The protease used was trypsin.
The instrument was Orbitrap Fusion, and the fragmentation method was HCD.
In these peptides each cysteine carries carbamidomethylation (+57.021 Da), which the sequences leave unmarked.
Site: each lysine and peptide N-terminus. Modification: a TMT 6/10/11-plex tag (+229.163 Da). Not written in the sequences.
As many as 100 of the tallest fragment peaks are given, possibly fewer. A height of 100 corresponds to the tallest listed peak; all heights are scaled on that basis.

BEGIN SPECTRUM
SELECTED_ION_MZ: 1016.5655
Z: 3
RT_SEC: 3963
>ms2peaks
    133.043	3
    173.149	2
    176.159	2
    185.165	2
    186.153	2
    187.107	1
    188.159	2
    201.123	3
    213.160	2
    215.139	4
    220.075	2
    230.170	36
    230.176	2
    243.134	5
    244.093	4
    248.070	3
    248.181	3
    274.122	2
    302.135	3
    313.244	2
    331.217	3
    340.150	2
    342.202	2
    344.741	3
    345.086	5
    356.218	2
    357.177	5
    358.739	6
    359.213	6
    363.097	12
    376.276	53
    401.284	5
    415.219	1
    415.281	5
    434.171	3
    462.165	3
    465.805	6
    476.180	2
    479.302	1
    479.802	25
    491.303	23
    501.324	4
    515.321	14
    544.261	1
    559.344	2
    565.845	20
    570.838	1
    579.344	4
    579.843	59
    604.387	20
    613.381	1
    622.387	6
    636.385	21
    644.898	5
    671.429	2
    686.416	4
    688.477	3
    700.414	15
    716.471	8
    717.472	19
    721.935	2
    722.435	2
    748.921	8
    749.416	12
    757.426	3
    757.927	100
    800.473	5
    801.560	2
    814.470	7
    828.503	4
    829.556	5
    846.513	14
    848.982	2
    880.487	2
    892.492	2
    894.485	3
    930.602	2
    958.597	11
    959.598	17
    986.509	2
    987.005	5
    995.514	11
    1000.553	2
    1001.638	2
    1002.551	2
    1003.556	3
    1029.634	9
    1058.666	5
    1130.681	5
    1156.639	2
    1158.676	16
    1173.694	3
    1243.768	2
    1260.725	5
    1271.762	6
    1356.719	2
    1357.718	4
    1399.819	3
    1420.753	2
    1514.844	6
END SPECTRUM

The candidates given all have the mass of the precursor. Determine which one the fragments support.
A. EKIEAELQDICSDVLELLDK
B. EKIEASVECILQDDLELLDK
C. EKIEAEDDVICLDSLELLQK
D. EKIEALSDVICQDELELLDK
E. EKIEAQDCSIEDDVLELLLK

EKIEAELQDICSDVLELLDK, labeled A.

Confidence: high
Identified fragments: y1 +K 376.276 | y2 +D 491.303 | y3 +L 604.387 | y4 +L 717.472 | y5 +E 846.513 | y6 +L 959.598 | y7 +V 1058.666 | y8 +D 1173.694 | y9 +S 1260.725 | y10 +C 1420.753 | b1 +E 359.213 | b2 +K 716.471 | b2++ 358.739 | b3 +I 829.556 | b3++ 415.281 | b4 +E 958.597 | b4++ 479.802 | b5 +A 1029.634 | b5++ 515.321 | b6 +E 1158.676 | b6++ 579.843 | b7 +L 1271.762 | b7++ 636.385 | b8 +Q 1399.819 | b8++ 700.414 | b9 +D 1514.844 | b9++ 757.927 | b10++ +I 814.470 | b11++ +C 894.485 | b13++ +SD 995.514 | y5-H2O 828.503 | b6-H2O++ 570.838 | b9-H2O++ 748.921 | b9-NH3++ 749.416 | b13-H2O++ 986.509 | b13-NH3++ 987.005 | a1 331.217 | a2 688.477 | a3 801.560 | a4 930.602 | a5 1001.638 | a6 1130.681 | a7 1243.768 | int. VL-CO 185.165 | int. VL 213.160 | int. IE-CO 215.139 | int. CS-CO 220.075 | int. IE 243.134 | int. QD 244.093 | int. CS 248.070 | int. IC 274.122 | int. SDV 302.135 | int. VLE 342.202 | int. CSD-H2O 345.086 | int. LEL 356.218 | int. LQD 357.177 | int. CSD 363.097 | int. SDVL 415.219 | int. CSDV 462.165 | int. DICS 476.180 | int. KIEA 671.429 | imm C(cam) 133.043 | cleaved tag 230.170